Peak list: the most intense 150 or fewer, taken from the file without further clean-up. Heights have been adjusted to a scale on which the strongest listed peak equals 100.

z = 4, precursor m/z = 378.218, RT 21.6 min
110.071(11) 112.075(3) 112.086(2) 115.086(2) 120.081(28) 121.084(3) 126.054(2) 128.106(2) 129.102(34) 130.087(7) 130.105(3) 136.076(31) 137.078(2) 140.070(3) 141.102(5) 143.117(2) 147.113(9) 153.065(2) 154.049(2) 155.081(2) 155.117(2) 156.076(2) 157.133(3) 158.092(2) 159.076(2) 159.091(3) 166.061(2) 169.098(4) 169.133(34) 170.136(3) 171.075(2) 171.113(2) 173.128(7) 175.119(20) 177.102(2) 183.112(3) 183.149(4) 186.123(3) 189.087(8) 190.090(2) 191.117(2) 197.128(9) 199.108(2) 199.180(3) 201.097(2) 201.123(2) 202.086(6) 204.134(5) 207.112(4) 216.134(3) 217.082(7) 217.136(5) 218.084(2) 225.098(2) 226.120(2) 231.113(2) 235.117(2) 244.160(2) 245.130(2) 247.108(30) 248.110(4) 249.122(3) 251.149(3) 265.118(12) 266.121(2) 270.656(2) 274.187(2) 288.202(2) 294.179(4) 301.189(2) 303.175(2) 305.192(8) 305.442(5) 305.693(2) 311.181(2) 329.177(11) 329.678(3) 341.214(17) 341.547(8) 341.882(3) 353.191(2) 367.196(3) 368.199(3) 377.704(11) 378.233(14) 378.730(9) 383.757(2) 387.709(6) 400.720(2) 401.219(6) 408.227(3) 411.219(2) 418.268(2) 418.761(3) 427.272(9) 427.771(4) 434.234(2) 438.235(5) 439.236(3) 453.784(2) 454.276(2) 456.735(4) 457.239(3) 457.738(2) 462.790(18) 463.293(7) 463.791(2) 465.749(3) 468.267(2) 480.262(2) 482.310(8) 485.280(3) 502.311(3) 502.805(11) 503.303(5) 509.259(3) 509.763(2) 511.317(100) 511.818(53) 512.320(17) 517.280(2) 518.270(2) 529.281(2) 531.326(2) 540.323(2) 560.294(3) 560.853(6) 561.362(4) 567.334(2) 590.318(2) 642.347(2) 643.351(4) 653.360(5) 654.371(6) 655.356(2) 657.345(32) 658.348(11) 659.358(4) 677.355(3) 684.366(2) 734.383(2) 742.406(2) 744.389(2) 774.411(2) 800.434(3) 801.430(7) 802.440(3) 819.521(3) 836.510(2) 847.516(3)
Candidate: EYPVPASKRPPLR
Confidence in the match: high, 99%
Observed mass: 1508.843 Da; Order not fixed by the main ion series: E1-Y2, K8-R9
Annotation: 511.317: y9^2+, 511.818: y9^2+ M+1, 136.076: Y immonium, 175.119: y1, 462.790: y8^2+, 512.320: y9^2+ M+2, 341.214: y9^3+, 265.118: a2, 502.805: y9-NH3^2+, 427.272: y7^2+, 482.310: y4, 341.547: y9^3+ M+1, 305.192: y11^4+, 463.293: y8^2+ M+1, 560.853: y10^2+, 503.303: y9-NH3^2+ M+1, 305.442: y11^4+ M+1, 427.771: y7^2+ M+1, 294.179: internal-PVP, 341.882: y9^3+ M+2, 408.227: b11^3+, 502.311: y9-H2O^2+, 418.761: y7-NH3^2+, 540.323: internal-PASKR, 112.086: R-NH3 immonium, 288.202: y2, 453.784: y8-H2O^2+, 383.757: y6^2+, 137.078: Y immonium M+1, 463.791: y8^2+ M+2, 454.276: y8-NH3^2+, 836.510: y7-NH3, 305.693: y11^4+ M+2, 418.268: y7-H2O^2+, 266.121: a2 M+1, 158.092: y1-NH3

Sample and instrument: Conditions of this sample: run type: standard. The fragments were produced by HCD. The sample consists of synthetic peptides.